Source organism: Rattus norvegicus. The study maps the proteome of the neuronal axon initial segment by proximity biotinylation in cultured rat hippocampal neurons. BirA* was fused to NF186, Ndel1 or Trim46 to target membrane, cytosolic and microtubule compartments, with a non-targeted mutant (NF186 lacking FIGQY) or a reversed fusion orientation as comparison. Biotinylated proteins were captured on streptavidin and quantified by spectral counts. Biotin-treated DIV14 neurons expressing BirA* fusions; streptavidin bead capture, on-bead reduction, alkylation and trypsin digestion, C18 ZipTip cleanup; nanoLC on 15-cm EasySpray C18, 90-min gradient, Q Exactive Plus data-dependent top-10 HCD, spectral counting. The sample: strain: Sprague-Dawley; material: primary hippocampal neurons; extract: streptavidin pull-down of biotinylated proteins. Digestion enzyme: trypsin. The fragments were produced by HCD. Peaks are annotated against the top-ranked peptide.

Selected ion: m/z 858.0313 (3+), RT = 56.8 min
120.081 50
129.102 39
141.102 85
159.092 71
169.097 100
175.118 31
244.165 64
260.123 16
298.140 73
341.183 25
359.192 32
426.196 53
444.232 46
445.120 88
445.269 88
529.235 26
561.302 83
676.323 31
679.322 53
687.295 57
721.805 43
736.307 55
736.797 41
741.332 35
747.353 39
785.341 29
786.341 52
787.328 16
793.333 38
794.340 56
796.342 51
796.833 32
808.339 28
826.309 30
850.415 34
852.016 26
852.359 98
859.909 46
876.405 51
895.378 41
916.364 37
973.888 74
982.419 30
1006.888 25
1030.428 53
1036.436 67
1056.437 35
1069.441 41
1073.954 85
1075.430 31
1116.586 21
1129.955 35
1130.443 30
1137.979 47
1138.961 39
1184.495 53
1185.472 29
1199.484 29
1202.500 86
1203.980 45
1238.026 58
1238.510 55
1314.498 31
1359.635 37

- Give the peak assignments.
  175.118	y1
561.302	y5
676.323	y6
747.353	y7
876.405	y8
1036.436	y9
1199.484	y10
721.805	y12^2
786.341	y13^2
916.364	y15^2
973.888	y16^2
1030.428	y17^2
1073.954	y18^2
1137.979	y19^2
1202.500	y20^2
1238.026	y21^2
169.097	b2
298.140	b3
426.196	b4
741.332	b7
687.295	b12^2
141.102	a2
852.016	p-H2O^3
852.359	p-NH3^3

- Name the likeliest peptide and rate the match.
  * PAEQSLDMEEKDYC[+57.0215]EADGLSER (high, 99%)

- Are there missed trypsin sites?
  1 left uncut: after K11.